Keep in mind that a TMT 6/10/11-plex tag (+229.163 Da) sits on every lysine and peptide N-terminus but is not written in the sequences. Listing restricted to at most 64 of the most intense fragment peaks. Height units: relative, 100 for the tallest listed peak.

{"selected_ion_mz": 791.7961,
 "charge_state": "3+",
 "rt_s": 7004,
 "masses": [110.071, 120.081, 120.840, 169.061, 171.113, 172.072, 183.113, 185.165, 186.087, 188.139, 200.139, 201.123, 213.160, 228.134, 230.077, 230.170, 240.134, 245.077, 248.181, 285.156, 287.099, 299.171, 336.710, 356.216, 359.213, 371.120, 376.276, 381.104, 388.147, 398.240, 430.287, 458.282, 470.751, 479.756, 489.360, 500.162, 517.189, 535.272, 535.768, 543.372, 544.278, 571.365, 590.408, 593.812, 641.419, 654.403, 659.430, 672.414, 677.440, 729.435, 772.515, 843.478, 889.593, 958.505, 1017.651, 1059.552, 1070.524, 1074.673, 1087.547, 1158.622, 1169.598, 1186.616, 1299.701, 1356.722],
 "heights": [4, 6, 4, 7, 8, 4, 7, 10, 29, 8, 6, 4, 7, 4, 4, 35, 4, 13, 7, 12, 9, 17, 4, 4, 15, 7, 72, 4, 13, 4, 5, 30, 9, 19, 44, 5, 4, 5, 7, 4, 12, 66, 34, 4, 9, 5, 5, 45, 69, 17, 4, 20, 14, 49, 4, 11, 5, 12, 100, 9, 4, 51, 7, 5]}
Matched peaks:
- y1 +K, 376.276
- y2 +L, 489.360
- y3 +T, 590.408
- y4 +S, 677.440
- y6 +VL, 889.593
- y7 +Q, 1017.651
- y8 +G, 1074.673
- b1 +E, 359.213
- b2 +V, 458.282
- b3 +L, 571.365
- b4 +T, 672.414
- b5 +G, 729.435
- b6 +N, 843.478
- b7 +D, 958.505
- b8 +E, 1087.547
- b9 +V, 1186.616
- b10 +I, 1299.701
- b11 +G, 1356.722
- y4-H2O, 659.430
- y5-H2O, 772.515
- b4-H2O, 654.403
- b8-NH3, 1070.524
- b9-NH3, 1169.598
- a2, 430.287
- a3, 543.372
- a8, 1059.552
- a9, 1158.622
- int. IG, 171.113
- int. GN, 172.072
- int. LS-H2O, 183.113
- int. VL-CO, 185.165
- int. GQ, 186.087
- int. QV-CO, 200.139
- int. LS, 201.123
- int. VL, 213.160
- int. QV, 228.134
- int. ND, 230.077
- int. DE, 245.077
- int. GQV, 285.156
- int. GND, 287.099
- int. IGQ, 299.171
- int. TGND, 388.147
- int. VIGQ, 398.240
- cleaved tag, 230.170
Candidate peptides:
- EVLTGNDEVIGQVLSTLK (confidence 0.99)
Modifications: only the fixed ones | Chemical formula: C99[13C]8H183N23[15N]2O34 | Error: +4.1 ppm | Share of listed intensity explained: 87% | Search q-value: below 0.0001 | Neutral mass: 2372.366 Da

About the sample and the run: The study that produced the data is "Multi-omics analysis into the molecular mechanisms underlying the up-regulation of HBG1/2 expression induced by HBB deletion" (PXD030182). The sample was sourced from Homo sapiens. Recorded for this sample: strain: HUDEP2; material: cells; mixed conditions: wild type and HBB knockout. The proteins were cleaved with trypsin. MS instrument: LTQ Orbitrap | fragmentation: HCD.